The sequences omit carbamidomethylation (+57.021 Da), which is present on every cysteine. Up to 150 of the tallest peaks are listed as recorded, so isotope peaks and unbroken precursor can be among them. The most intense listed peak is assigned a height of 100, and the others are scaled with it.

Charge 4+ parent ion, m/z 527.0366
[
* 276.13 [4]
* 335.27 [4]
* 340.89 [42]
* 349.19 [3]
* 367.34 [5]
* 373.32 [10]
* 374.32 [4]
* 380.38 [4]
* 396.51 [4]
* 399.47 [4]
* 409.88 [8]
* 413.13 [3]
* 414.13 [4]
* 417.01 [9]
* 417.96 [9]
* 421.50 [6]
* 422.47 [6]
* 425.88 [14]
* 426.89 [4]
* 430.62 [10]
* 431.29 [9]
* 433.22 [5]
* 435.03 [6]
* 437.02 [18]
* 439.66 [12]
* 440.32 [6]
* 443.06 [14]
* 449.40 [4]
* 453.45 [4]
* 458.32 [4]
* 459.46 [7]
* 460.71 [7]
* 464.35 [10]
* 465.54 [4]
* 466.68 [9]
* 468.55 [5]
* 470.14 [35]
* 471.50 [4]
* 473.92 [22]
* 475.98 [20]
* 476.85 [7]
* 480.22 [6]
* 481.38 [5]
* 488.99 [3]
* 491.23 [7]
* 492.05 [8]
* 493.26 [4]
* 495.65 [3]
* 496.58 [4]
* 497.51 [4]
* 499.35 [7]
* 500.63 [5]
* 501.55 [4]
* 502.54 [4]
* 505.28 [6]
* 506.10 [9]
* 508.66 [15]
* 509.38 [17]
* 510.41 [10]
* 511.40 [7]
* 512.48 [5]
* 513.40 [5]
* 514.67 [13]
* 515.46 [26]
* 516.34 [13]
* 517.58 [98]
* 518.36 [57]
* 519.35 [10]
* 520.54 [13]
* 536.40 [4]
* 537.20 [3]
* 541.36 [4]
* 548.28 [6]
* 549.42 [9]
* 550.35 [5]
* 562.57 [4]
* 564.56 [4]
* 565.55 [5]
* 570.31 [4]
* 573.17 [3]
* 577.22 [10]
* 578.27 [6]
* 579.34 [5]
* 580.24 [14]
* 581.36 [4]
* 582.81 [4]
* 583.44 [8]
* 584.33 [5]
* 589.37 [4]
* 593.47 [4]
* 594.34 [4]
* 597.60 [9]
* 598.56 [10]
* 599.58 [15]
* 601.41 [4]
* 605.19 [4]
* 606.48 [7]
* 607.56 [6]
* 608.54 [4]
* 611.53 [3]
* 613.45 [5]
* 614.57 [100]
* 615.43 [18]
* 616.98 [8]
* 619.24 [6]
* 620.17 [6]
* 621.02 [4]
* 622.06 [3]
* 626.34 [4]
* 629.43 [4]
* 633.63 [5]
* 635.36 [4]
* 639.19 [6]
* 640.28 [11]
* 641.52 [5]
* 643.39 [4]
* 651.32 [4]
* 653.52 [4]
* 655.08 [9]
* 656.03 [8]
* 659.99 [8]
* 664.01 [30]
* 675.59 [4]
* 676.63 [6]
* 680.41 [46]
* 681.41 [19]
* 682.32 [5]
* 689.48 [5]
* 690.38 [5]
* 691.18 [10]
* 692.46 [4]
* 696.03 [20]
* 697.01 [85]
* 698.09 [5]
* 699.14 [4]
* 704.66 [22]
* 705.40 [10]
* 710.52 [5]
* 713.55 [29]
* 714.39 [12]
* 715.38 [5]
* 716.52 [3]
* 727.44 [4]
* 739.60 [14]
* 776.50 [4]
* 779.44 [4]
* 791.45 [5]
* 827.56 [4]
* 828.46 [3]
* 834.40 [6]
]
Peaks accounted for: 276.13 y2; 340.89 y6^2; 373.32 y3; 374.32 y3 13C; 499.35 b4; 515.46 y9^2; 614.57 y11^2; 664.01 b11^2; 680.41 y6; 681.41 y6 13C; 696.03 y12^2; 713.55 b12^2; 739.60 y13^2; 779.44 y7
Candidate: QKLEESYPTHLVPPLPEK (confidence 99%)
Calculated mass: 2104.1205 Da; Error: -1.5 ppm; Bonds covered: 9 of 17; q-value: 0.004; Measured neutral mass: 2104.117 Da

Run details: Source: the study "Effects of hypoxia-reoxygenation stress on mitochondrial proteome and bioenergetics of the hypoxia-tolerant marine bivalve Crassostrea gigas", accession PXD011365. Sample species: Magallana gigas. The sample: material: gill mitochondria; extract: phosphoprotein-enriched mitochondrial proteins. Peptides were produced with trypsin as the protease. Low-resolution MS/MS; allow 0.5 m/z on fragment masses.